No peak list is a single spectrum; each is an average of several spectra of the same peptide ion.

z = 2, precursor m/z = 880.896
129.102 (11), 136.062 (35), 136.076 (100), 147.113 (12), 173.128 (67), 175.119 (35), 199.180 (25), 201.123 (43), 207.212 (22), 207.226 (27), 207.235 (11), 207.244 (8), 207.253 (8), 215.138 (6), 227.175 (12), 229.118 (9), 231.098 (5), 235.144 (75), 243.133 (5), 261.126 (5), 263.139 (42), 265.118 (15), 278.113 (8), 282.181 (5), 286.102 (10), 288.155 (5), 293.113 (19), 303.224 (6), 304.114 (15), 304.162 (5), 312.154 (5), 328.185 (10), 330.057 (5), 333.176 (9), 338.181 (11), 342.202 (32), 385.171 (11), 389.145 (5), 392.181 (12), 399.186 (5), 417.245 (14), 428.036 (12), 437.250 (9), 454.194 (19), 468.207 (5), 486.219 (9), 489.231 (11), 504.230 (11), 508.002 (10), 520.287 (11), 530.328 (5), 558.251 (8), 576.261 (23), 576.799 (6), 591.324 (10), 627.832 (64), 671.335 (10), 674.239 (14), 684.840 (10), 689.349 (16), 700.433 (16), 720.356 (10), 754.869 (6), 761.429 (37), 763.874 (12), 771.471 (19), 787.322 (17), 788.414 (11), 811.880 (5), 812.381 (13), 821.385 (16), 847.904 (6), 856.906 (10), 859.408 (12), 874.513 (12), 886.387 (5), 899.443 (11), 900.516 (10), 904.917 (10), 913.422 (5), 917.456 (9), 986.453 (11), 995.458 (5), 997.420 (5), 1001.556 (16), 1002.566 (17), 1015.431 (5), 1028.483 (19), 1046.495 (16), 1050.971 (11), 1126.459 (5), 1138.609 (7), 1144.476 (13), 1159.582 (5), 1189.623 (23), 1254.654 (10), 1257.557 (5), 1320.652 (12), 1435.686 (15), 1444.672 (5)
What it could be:
  SLSDTLEEVLSSS[+79.9663]GEK, probability 0.50
  SLSDTLEEVLSS[+79.9663]SGEK, probability 0.40
  SLSDTLEEVLS[+79.9663]SSGEK, probability 0.10
Protein: Uncharacterized protein YqjD (yqjD, P64581)
Taxon: Escherichia coli
What each peak is (best match): y1 at 147.113, y3 at 333.176, y6 at 674.239, y7 at 787.322, y8 at 886.387, y9 at 1015.431, y10 at 1144.476, y11 at 1257.557, b2 at 201.123, b3 at 288.155, b5 at 504.230, y1-H2O at 129.102, y5-H3PO4 at 489.231, y6-H3PO4 at 576.261, y7-H3PO4 at 689.349, y8-H3PO4 at 788.414, y9-H3PO4 at 917.456, y9-H2O at 997.420, y10-H3PO4 at 1046.495, y10-H2O at 1126.459, y11-H3PO4 at 1159.582, b4-H2O at 385.171, b5-H2O at 486.219, a2 at 173.128, int SDT-H2O at 286.102, int SDT at 304.114, int EVL at 342.202

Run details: The sample was obtained from Escherichia coli. The fragmentation method was HCD.